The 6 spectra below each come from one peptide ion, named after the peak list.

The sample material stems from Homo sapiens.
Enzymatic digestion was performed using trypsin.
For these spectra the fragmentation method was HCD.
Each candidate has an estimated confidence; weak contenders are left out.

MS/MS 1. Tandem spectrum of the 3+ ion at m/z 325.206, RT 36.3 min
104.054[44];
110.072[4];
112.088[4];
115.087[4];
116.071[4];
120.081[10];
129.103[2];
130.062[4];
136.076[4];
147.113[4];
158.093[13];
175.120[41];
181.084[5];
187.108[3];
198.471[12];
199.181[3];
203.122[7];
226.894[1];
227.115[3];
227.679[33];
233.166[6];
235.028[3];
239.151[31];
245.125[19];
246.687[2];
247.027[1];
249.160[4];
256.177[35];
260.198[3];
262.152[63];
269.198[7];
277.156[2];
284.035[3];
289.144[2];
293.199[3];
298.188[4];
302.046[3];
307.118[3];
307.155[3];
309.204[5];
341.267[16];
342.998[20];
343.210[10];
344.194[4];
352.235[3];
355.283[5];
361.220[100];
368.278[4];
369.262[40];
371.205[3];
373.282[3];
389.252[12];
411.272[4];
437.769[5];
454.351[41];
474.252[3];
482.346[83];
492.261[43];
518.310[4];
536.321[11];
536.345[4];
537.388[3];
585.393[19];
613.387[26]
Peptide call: VRLLMVSR
Confidence: confident, 99%
Matched peaks: 104.054 (imm(M)); 112.088 (imm(R-NH3)); 158.093 (y1-NH3); 175.120 (y1); 187.108 (int VS); 233.166 (b4-NH3^2); 239.151 (b2-NH3); 245.125 (y2-NH3); 256.177 (b2); 262.152 (y2); 298.188 (b5-H2O^2); 341.267 (a3); 343.210 (y3-H2O); 344.194 (y3-NH3); 352.235 (b3-NH3); 361.220 (y3); 369.262 (b3); 437.769 (y7^2); 454.351 (a4); 474.252 (y4-H2O); 482.346 (b4); 492.261 (y4); 585.393 (a5); 613.387 (b5)

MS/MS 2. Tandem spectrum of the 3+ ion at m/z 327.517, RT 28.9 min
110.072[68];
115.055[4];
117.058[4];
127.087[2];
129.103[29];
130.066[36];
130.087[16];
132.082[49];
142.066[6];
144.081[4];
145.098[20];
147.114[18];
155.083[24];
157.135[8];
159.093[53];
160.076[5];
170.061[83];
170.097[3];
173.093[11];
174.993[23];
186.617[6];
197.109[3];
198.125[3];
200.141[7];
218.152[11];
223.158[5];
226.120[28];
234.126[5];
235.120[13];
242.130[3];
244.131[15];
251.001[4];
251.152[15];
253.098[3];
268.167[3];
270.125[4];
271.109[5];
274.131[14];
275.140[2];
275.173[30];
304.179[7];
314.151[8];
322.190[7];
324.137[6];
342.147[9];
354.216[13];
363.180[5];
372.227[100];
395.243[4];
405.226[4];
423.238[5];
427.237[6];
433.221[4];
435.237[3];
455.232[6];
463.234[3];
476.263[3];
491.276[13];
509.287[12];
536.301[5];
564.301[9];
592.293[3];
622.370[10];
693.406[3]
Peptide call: WTALHPGAK
Confidence: confident, 99%
Matched peaks: 110.072 (imm(H)); 129.103 (y1-H2O); 130.087 (y1-NH3); 147.114 (y1); 159.093 (imm(W)); 186.617 (y4^2); 200.141 (y2-H2O); 218.152 (y2); 226.120 (int PGA); 270.125 (b2-H2O); 275.173 (y3); 322.190 (int ALH); 354.216 (y4-H2O); 363.180 (int HPGA); 372.227 (y4); 405.226 (int LHPG); 423.238 (int TALH); 509.287 (y5); 622.370 (y6); 693.406 (y7)

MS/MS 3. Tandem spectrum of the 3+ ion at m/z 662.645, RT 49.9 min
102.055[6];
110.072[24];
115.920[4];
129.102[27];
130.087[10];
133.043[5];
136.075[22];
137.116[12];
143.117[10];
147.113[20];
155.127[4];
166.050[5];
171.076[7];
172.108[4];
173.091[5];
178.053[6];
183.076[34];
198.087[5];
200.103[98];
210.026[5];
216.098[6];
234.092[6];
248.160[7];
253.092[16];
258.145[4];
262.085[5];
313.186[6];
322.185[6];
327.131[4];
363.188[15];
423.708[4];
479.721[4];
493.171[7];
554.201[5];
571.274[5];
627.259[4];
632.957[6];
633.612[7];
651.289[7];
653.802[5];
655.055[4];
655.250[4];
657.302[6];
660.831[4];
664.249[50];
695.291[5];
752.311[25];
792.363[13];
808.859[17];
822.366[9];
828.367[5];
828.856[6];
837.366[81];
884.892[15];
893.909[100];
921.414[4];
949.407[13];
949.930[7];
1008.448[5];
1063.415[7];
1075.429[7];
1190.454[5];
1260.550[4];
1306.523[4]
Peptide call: AQLGINEDHSEGDEKSEK
Confidence: confident, 99%
Matched peaks: 102.055 (imm(E)); 110.072 (imm(H)); 129.102 (y1-H2O); 130.087 (y1-NH3); 147.113 (y1); 172.108 (a2); 173.091 (y3-H2O^2); 183.076 (b2-NH3); 200.103 (b2); 253.092 (int DH); 258.145 (y2-H2O); 313.186 (b3); 363.188 (y3); 695.291 (y12^2); 752.311 (y13^2); 808.859 (y14^2); 828.367 (y15-H2O^2); 828.856 (y15-NH3^2); 837.366 (y15^2); 893.909 (y16^2); 921.414 (y8); 1008.448 (y9)

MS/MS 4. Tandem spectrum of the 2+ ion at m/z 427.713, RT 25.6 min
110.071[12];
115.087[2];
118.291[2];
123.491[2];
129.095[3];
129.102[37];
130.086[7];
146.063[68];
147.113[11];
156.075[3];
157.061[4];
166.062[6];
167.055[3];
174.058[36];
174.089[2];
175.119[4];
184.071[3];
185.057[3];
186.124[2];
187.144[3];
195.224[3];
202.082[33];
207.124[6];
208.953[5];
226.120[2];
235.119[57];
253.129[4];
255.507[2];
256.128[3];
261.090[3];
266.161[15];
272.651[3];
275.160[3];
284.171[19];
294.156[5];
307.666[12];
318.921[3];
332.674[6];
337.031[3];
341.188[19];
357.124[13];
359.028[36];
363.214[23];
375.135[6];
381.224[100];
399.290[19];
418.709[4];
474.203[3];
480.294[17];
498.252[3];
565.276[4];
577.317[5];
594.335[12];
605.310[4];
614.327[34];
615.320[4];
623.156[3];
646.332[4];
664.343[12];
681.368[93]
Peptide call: (+42.01)-MSNVPHK
Confidence: confident, 99%
Matched peaks: 110.071 (imm(H)); 129.102 (y1-H2O); 130.086 (y1-NH3); 146.063 (a1); 147.113 (y1); 174.058 (b1); 174.089 (int SN-CO); 184.071 (int SN-H2O); 202.082 (int SN); 207.124 (int PH-CO); 235.119 (int PH); 261.090 (b2); 266.161 (y2-H2O); 284.171 (y2); 332.674 (y6-NH3^2); 341.188 (y6^2); 357.124 (b3-H2O); 363.214 (y3-H2O); 375.135 (b3); 381.224 (y3); 418.709 (parent-H2O^2); 474.203 (b4); 480.294 (y4); 594.335 (y5); 664.343 (y6-NH3); 681.368 (y6)

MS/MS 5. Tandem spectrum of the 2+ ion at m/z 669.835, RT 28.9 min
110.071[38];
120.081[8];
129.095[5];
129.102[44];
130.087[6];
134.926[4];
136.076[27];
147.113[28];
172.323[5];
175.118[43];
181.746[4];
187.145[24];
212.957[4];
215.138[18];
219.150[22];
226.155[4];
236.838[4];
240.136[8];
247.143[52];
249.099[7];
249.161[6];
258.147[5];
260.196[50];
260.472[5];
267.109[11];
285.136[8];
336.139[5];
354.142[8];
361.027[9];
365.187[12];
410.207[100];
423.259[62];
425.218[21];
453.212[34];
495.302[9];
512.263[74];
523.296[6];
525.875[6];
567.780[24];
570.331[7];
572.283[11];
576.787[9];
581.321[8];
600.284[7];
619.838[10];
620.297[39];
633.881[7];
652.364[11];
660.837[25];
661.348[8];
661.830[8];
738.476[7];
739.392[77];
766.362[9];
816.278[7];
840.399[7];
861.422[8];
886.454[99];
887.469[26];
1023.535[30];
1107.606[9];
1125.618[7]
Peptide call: VSEHFSAMFKR
Confidence: confident, 99%
Matched peaks: 110.071 (imm(H)); 120.081 (imm(F)); 175.118 (y1); 249.099 (int EH-H2O); 267.109 (int EH); 285.136 (int HF); 354.142 (int SEH); 453.212 (b4); 512.263 (y8^2); 567.780 (y9-H2O^2); 572.283 (a5); 576.787 (y9^2); 581.321 (y4); 600.284 (b5); 620.297 (y10^2); 652.364 (y5); 660.837 (parent-H2O^2); 739.392 (y6); 886.454 (y7); 1023.535 (y8)

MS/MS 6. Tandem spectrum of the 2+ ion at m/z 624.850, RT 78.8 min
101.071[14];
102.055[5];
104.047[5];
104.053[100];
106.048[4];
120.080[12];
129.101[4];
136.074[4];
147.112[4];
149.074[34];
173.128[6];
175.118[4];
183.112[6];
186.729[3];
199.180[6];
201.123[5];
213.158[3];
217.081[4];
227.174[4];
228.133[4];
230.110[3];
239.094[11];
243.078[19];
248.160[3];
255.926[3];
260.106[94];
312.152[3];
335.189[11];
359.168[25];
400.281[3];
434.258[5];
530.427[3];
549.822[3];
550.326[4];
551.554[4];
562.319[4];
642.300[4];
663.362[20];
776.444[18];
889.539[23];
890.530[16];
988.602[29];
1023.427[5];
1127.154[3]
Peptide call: MQVLLTQVSTK as its M+1 isotope
Confidence: fairly confident, 90%
Matched peaks: 101.071 (imm(Q)); 104.053 (imm(M)); 129.101 (y1-H2O); 147.112 (y1); 199.180 (int LL-CO); 213.158 (int VL); 227.174 (int LL); 228.133 (int QV); 243.078 (b2-NH3); 248.160 (y2); 260.106 (b2); 335.189 (y3); 359.168 (b3); 434.258 (y4); 549.822 (y10-H2O^2); 550.326 (y10-NH3^2); 562.319 (y5); 663.362 (y6); 776.444 (y7); 889.539 (y8); 988.602 (y9)